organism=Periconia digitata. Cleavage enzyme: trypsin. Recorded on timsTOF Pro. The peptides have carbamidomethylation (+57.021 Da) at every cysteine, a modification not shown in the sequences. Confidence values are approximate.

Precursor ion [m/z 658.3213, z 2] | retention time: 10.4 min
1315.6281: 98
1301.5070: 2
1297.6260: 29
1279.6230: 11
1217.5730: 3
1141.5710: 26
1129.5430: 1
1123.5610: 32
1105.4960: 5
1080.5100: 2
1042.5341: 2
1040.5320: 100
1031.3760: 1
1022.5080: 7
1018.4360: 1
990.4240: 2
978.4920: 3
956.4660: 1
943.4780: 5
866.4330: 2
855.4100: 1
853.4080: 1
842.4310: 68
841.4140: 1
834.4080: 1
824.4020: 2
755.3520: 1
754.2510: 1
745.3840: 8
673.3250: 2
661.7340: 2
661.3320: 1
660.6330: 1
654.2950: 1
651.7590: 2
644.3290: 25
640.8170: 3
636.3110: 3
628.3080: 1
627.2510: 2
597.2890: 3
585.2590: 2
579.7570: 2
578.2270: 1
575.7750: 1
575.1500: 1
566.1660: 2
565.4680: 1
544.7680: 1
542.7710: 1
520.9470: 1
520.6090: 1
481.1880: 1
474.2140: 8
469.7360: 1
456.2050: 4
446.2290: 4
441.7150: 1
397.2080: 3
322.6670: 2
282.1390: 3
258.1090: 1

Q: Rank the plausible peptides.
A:
#1 SSTPTPTPTPSSR [0.99]

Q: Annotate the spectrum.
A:
y4: 446.2290
y6: 644.3290
y6 2+: 322.6670
y7: 745.3840
y8: 842.4310
y9: 943.4780
y10: 1040.5320
y11: 1141.5710
b5: 474.2140
y8-H2O: 824.4020
y10-H2O: 1022.5080
y11-H2O: 1123.5610
b3-H2O: 258.1090
b5-H2O: 456.2050
b7-H2O: 654.2950
parent: 1315.6281

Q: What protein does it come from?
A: Nudix hydrolase domain-containing protein (PDIGIT_LOCUS10380, A0A9W4UJT2), residues 139 to 151.

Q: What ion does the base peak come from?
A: Assignment for m/z 1040.5320: y10, i.e. the last 10 residues (PTPTPTPSSR), charge 1+.

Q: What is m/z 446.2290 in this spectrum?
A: m/z: 446.2290 | Ion: y4 | Description: the last 4 residues (PSSR), charge 1+